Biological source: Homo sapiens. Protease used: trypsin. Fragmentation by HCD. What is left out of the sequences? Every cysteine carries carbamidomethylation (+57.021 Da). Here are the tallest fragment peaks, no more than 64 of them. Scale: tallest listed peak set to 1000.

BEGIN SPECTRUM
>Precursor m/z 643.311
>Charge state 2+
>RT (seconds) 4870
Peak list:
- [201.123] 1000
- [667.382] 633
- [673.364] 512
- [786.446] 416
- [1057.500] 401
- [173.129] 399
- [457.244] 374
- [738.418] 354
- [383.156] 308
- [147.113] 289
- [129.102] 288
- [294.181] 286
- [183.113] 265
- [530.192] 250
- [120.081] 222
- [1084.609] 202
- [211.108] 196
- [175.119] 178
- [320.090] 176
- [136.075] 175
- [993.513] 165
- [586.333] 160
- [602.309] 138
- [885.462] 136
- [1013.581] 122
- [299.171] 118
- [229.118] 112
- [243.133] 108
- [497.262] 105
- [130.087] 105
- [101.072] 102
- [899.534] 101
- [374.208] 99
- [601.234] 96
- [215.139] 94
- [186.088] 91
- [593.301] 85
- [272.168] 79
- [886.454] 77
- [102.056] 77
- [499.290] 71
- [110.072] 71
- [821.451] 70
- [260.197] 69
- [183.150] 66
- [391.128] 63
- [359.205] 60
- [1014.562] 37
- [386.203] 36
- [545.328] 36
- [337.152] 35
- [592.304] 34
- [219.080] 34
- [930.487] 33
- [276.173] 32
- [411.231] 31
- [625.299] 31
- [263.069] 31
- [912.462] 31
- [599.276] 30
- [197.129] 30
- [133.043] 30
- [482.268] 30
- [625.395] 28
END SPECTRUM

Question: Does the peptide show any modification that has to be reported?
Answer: Yes, it has oxidation on M5.

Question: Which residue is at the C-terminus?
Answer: That is lysine (K).

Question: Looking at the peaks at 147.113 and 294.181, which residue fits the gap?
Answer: The residue matching the gap of 147.068 is phenylalanine (F), residue mass 147.068.

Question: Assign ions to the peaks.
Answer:
mz,ion
147.113,y(1) +K
294.181,y(2) +F
457.244,y(3) +Y
667.382,y(5) +PI
738.418,y(6) +A
1057.500,y(9) +GDM(ox)
229.118,b(2) +EV
129.102,y(1)-H2O
130.087,y(1)-NH3
276.173,y(2)-H2O
821.451,y(7)-CH4SO
211.108,b(2)-H2O
383.156,b(4)-H2O
530.192,b(5)-H2O
601.234,b(6)-H2O
102.056,a(1)
201.123,a(2)
219.080,int(M(ox)A)
263.069,int(DM(ox))
320.090,int(GDM(ox))
374.208,int(PIY)
391.128,int(GDM(ox)A)
120.081,imm(F)
136.075,imm(Y)

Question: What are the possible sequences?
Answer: EVGDM(ox)APIYFK
ID confidence: 99%

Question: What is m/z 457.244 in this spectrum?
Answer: At m/z 457.244: y(3), corresponding to the last 3 residues (YFK), charge 1+.

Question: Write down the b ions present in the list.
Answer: b2.